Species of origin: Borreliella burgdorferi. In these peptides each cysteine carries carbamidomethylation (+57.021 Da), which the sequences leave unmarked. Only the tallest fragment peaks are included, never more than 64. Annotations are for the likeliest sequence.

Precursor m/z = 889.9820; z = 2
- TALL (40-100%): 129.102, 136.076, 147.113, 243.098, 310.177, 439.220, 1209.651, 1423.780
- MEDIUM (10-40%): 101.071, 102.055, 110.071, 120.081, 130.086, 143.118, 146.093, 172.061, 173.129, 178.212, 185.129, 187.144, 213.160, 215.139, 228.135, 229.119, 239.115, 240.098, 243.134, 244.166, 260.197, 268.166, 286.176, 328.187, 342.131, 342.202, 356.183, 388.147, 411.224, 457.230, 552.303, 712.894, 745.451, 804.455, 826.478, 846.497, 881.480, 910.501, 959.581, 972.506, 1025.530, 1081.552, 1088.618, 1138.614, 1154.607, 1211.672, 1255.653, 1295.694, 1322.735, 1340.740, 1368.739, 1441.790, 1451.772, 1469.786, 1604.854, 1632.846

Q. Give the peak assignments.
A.
m/z 147.113: y1
m/z 310.177: y2
m/z 411.224: y3
m/z 910.501: y7
m/z 1138.614: y9
m/z 1209.651: y10
m/z 1322.735: y11
m/z 1423.780: y12
m/z 804.455: y14²⁺
m/z 172.061: b1
m/z 243.098: b2
m/z 356.183: b3
m/z 457.230: b4
m/z 1154.607: b10
m/z 1255.653: b11
m/z 1368.739: b12
m/z 1469.786: b13
m/z 1632.846: b14
m/z 129.102: y1-H2O
m/z 130.086: y1-NH3
m/z 439.220: b4-H2O
m/z 552.303: b5-H2O
m/z 1451.772: b13-H2O
m/z 328.187: a3
m/z 1340.740: a12
m/z 1441.790: a13
m/z 1604.854: a14
m/z 185.129: internal AL
m/z 187.144: internal LT-CO
m/z 215.139: internal LT
m/z 229.119: internal ID
m/z 268.166: internal ALT-H2O
m/z 286.176: internal ALT
m/z 102.055: Imm-E
m/z 136.076: Imm-Y

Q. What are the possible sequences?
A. [+42.0106]-EALTLAIDRETLTYK (confidence 0.99)

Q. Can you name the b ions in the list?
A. b1, b2, b3, b4, b10, b11, b12, b13 and b14.

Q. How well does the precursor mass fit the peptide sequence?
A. The error is +1.8 ppm, given a calculated m/z of 889.9804.

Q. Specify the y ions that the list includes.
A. y1, y2, y3, y7, y9, y10, y11, y12 and y14.